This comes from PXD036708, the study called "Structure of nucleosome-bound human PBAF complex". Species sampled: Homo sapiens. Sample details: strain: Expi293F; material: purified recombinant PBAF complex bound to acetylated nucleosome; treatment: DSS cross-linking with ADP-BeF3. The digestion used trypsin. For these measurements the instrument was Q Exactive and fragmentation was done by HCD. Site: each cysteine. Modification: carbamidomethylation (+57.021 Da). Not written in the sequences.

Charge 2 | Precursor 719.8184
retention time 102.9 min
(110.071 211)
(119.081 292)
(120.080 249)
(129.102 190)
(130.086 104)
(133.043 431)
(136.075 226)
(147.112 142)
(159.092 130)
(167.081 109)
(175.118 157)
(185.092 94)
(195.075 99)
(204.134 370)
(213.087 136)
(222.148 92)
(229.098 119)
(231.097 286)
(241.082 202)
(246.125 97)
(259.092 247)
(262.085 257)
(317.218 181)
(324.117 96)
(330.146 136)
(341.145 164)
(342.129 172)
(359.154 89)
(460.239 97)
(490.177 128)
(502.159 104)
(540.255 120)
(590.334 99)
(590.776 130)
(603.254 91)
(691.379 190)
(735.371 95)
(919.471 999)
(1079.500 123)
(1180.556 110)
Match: EETCPMTCILGK 99%
Modifications: only the fixed ones; Formula: C58H99N15O21S3; Intensity explained: 67%; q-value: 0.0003; Source protein: Protein polybromo-1 (PBRM1, Q86U86); Organism: Homo sapiens; Specificity: one end was not made by the enzyme
Assignments: 129.102 y1-H2O+, 130.086 y1-NH3+, 133.043 imm. C(cam), 147.112 y1+, 204.134 y2+, 229.098 internal PM, 231.097 a2+, 241.082 b2-H2O+, 259.092 b2+, 262.085 internal TC, 317.218 y3+, 330.146 internal PMT, 342.129 b3-H2O+, 460.239 y8++, 490.177 internal TCPM, 502.159 b4-H2O+, 540.255 y9++, 590.334 y5+, 590.776 y10++, 691.379 y6+, 919.471 y8+, 1079.500 y9+, 1180.556 y10+